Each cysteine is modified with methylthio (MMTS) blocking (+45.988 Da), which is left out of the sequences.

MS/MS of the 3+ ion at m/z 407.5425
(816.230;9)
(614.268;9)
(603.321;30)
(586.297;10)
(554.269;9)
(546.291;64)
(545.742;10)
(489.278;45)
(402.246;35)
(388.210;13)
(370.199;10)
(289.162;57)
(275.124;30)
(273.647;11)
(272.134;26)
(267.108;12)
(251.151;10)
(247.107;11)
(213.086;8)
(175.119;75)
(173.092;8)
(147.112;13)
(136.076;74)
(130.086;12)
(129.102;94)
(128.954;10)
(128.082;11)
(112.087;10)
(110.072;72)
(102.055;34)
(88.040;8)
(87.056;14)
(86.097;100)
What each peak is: L/I immonium = 86.10, y1 = 175.12, H immonium = 110.07, y2 = 289.16, y4 = 489.28, y3 = 402.25, E immonium = 102.06, HH internal = 275.12, y5 = 603.32, y2-NH3 = 272.13, N immonium = 87.06, b3 = 388.21, HE internal = 267.11, R-NH3 immonium = 112.09, b2 = 251.15, y5-NH3 = 586.30, b3-H2O = 370.20, y9++ = 554.27
Leading candidate: LHHETNSLNR - firm, 99%
Chemical formula: C50H81N19O17 | Theoretical neutral mass: 1219.6058 Da | Error: -0.1 ppm | Share of listed intensity explained: 63% | Protein match: SAGA complex subunit SPT7 (SPT7, P35177) | Position in protein: 1024-1033

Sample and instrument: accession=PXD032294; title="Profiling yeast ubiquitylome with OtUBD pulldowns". The biological material was derived from Saccharomyces cerevisiae. Sample conditions: material: whole cell lysate, affinity pulldown eluate; medium: YPD; time: mid-exponential phase. Proteins were digested with trypsin. Instrument | Q Exactive.